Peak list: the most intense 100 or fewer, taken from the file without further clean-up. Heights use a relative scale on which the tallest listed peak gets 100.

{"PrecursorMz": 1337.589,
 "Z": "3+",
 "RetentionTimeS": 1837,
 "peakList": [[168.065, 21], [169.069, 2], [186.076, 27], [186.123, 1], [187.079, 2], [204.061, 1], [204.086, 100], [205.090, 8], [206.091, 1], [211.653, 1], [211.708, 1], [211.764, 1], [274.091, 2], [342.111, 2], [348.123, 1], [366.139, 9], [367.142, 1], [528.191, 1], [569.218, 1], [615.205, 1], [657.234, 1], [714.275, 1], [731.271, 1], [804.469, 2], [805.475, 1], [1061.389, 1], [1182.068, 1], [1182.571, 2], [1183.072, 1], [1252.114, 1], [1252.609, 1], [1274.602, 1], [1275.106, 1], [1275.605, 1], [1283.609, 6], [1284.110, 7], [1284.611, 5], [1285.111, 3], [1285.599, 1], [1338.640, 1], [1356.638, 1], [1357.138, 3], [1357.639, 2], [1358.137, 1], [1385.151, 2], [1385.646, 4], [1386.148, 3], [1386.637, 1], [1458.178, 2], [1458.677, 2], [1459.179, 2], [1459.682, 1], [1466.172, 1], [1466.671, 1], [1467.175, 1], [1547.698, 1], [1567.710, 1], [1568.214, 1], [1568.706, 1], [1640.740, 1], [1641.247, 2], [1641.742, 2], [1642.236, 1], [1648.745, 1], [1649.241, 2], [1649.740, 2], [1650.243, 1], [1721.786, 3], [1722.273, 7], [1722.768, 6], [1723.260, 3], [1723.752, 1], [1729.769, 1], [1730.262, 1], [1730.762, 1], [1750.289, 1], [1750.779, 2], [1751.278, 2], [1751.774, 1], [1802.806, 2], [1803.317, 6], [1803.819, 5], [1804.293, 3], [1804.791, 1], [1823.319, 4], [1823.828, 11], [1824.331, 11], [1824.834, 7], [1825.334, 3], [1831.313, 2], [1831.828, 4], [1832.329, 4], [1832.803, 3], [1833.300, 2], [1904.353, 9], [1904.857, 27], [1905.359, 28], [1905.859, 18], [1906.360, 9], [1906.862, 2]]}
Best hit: no reliable match

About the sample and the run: The digestion used trypsin. The spectra were recorded with HCD fragmentation.